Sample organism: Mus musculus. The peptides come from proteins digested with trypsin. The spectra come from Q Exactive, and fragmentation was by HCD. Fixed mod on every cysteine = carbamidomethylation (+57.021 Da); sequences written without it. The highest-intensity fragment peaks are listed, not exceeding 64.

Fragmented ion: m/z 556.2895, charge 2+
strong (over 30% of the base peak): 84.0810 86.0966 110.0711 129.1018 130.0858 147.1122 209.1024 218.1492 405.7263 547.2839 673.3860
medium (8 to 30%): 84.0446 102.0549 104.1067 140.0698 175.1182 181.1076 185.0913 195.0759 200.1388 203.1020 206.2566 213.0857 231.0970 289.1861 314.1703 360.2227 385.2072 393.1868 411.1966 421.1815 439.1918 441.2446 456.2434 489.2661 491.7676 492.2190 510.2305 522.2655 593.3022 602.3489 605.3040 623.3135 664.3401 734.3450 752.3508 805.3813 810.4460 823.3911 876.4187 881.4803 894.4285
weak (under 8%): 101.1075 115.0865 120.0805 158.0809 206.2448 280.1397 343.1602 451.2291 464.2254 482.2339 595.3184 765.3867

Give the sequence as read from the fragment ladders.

Given a precursor m/z of 556.2895 and a charge of 2+, the neutral mass equals 1110.564 Da.

Reading the y ions from the C-terminus, with water plus a proton (19.018) as the start:
y1 147.1122: +128.0944 = K
y2 218.1492: +71.0370 = A
y3 289.1861: +71.0369 = A
y4 360.2227: +71.0366 = A
y5 489.2661: +129.0434 = E
y6 602.3489: +113.0828 = L/I
y7 673.3860: +71.0371 = A
y8 810.4460: +137.0600 = H
y9 881.4803: +71.0343 = A
Last y ion to whole peptide (MH+): 230.09 = a gap consistent with E + T, or M + V

The b ions, taken from the N-terminus, build up from a proton (1.007):
b2 231.0970: +230.0897 = a gap consistent with E + T, or M + V
b4 439.1918: +208.0948 = a gap consistent with A + H
b5 510.2305: +71.0387 = A
b6 623.3135: +113.0830 = L/I
b7 752.3508: +129.0373 = E
b8 823.3911: +71.0403 = A
b9 894.4285: +71.0374 = A
Mass difference, last b ion to MH+ minus H2O: 199.13 = a gap consistent with A + K

So far the sequence reads [230.0897 Da]AHALEAAAK, with masses in place of the unread parts. Read L as L or I.

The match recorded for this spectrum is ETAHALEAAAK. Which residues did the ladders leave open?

ET accounts for the 230.0897 gap (calc. 230.090).
The whole peptide comes to 1110.567 Da, against 1110.564 measured.

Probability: 0.99
Fragment annotation: 84.0446 = E-H2O immonium; 84.0810 = K-NH3 immonium; 86.0966 = L/I immonium; 101.1075 = K immonium; 102.0549 = a_1; 110.0711 = H immonium; 129.1018 = y_1-H2O; 130.0858 = y_1-NH3; 147.1122 = y_1; 181.1076 = internal AH-CO; 200.1388 = y_2-H2O; 203.1020 = a_2; 209.1024 = internal AH; 213.0857 = b_2-H2O; 218.1492 = y_2; 231.0970 = b_2; 280.1397 = internal AHA; 289.1861 = y_3; 314.1703 = internal ALE; 343.1602 = internal EAAA; 360.2227 = y_4; 385.2072 = internal ALEA; 405.7263 = y_8²⁺; 411.1966 = a_4; 421.1815 = b_4-H2O; 439.1918 = b_4; 441.2446 = y_9²⁺; 451.2291 = internal HALE; 482.2339 = a_5; 489.2661 = y_5; 491.7676 = y_10²⁺; 492.2190 = b_5-H2O; 510.2305 = b_5; 547.2839 = precursor-H2O²⁺; 595.3184 = a_6; 602.3489 = y_6; 605.3040 = b_6-H2O; 623.3135 = b_6; 673.3860 = y_7; 734.3450 = b_7-H2O; 752.3508 = b_7; 805.3813 = b_8-H2O; 810.4460 = y_8; 823.3911 = b_8; 876.4187 = b_9-H2O; 881.4803 = y_9; 894.4285 = b_9